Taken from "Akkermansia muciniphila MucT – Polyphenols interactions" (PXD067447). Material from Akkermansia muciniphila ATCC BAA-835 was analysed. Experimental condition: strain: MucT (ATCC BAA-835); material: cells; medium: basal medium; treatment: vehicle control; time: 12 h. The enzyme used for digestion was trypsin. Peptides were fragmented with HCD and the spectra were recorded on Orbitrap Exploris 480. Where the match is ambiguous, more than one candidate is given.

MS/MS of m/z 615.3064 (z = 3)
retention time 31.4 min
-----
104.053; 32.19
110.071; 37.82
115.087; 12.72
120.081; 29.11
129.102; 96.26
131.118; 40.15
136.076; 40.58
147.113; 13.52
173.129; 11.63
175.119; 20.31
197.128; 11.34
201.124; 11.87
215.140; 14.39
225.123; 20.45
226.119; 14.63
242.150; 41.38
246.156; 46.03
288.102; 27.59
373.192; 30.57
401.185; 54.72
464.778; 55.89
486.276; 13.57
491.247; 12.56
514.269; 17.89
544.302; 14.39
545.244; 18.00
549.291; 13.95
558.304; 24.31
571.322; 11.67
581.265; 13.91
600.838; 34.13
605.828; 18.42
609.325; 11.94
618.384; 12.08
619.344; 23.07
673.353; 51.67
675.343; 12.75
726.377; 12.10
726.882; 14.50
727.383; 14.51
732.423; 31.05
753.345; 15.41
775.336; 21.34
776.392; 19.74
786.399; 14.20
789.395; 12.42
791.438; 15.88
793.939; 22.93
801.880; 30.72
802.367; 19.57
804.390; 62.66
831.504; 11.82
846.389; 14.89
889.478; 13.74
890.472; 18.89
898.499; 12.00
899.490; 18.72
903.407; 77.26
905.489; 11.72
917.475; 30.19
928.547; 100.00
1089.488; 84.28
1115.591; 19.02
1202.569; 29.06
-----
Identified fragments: 175.12 [y1 +R], 246.16 [y2 +A], 581.27 [y5 +YGD], 775.34 [y7 +GH], 846.39 [y8 +A], 903.41 [y9 +G], 1089.49 [y10 +W], 545.24 [y10++], 1202.57 [y11 +I], 753.35 [y14++ +SCI], 801.88 [y15++ +P], 242.15 [b2 +IQ], 401.19 [y4-NH3], 225.12 [b2-NH3], 288.10 [internal PSC], 514.27 [internal PSCII], 110.07 [imm H], 136.08 [imm Y]
Best match: IQPSCIIWGAGHYGDAR [0.90]
Formula: C82H122N24O23S
Calculated monoisotopic mass: 1842.8835 Da
Share of listed intensity explained: 36%
Bonds covered: 10 of 16
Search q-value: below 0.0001
Taxon: Akkermansia muciniphila
Observed mass: 1842.897 Da